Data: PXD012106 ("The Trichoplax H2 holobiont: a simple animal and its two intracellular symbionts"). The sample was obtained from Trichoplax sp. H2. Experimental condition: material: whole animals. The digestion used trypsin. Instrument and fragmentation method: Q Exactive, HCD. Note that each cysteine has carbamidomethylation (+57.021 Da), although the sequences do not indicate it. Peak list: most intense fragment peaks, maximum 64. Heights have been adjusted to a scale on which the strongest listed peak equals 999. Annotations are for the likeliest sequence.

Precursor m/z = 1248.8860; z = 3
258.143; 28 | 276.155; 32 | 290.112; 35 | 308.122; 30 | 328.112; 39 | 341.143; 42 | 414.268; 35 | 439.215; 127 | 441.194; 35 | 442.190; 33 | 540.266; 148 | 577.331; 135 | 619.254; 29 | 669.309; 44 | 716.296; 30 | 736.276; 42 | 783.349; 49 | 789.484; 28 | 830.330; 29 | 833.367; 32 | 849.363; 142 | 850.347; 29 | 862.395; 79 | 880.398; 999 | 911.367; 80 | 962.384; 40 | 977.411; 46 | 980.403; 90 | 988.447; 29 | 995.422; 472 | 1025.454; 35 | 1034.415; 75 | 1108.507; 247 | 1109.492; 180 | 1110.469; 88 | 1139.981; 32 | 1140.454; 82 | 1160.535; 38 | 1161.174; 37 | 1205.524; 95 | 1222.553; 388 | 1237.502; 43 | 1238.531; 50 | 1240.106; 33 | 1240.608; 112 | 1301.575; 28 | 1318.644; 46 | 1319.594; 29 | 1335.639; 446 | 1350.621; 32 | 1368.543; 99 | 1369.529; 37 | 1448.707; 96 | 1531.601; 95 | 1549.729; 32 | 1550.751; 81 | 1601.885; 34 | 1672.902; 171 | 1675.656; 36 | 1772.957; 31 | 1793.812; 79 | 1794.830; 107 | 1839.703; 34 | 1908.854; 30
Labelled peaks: {"y_2": 276.155, "y_3": 439.215, "y_4": 540.266, "y_5": 669.309, "y_6": 783.349, "y_7": 880.398, "y_8": 995.422, "y_9": 1108.507, "y_10": 1222.553, "y_11": 1335.639, "y_12": 1448.707, "y_15": 1793.812, "b_6": 736.276, "b_7": 849.363, "b_8": 980.403, "b_10": 1237.502, "b_10++": 619.254, "b_11": 1368.543, "b_12": 1531.601, "b_14": 1675.656, "b_20++": 1205.524, "y_2-H2O": 258.143, "y_7-H2O": 862.395, "y_8-H2O": 977.411, "b_8-H2O": 962.384, "b_19-NH3++": 1140.454, "int(YGS-H2O)": 290.112, "int(YGS)": 308.122, "int(PNE)": 341.143, "int(PNET)": 442.190, "y_15 isotope": 1794.830}
What it could be:
#1 M[+15.9949]KEESDIMEQMYGSYIDETILNLDPNETYEK (confident, 98%)
Mods: oxidation on M1
Intensity explained: 71%
Bonds covered: 19 of 30
Order not shown by the fragments: M1-D6, E9-Q10, G13-S14, Y15-I16, D17-T19, E30-K31